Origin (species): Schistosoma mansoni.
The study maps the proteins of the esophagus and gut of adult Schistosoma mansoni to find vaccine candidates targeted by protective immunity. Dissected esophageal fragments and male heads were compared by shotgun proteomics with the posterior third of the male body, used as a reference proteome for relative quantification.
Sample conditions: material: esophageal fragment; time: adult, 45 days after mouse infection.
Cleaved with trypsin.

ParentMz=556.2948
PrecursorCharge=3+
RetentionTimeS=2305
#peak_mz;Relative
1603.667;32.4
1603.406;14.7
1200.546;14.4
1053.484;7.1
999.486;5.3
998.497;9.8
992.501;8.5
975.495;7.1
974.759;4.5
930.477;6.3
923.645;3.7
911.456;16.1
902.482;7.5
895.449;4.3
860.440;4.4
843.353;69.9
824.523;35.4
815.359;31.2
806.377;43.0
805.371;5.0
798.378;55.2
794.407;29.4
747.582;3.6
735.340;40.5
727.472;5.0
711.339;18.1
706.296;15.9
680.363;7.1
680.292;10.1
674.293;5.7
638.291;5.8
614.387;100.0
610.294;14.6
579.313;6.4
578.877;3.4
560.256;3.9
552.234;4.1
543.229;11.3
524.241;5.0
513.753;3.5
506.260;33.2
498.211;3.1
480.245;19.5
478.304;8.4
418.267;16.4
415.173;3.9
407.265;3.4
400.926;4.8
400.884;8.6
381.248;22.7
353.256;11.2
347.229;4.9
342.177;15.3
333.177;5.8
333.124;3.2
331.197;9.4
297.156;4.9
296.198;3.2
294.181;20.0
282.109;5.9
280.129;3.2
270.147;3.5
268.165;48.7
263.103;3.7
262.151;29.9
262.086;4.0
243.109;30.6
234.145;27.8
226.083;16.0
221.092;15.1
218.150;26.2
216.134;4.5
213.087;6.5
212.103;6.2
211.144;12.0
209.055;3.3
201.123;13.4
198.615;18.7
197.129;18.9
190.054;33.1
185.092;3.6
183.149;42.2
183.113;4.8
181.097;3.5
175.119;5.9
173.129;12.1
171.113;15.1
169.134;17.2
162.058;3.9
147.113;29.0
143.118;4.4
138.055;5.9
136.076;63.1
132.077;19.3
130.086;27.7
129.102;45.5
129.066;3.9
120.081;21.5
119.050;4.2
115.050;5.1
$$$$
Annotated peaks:
- y1, 147.113
- y2, 234.145
- y3, 347.229
- y4, 418.267
- y6, 614.387
- y7, 727.472
- y8, 824.523
- b2, 221.092
- b5, 543.229
- b6, 706.296
- b7, 843.353
- b9, 1053.484
- y1-H2O, 129.102
- y1-NH3, 130.086
- y2-H2O, 216.134
- y4-NH3++, 201.123
- a7, 815.359
- internal-PVA, 268.165
- internal-LPVA, 381.248
- internal-PLPV, 407.265
- internal-HNY, 415.173
- internal-PLPVA, 478.304
- internal-HNYH, 552.234
- immonium Y, 136.076
What it could be:
  YGAHNYHPLPVALSK (0.99)
Precursor mass error: -0.1 ppm | Bonds covered: 10 of 14 | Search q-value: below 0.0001 | Measured neutral mass: 1665.863 Da | Order not shown by the fragments: Y1-G2, A3-N5, P10-V11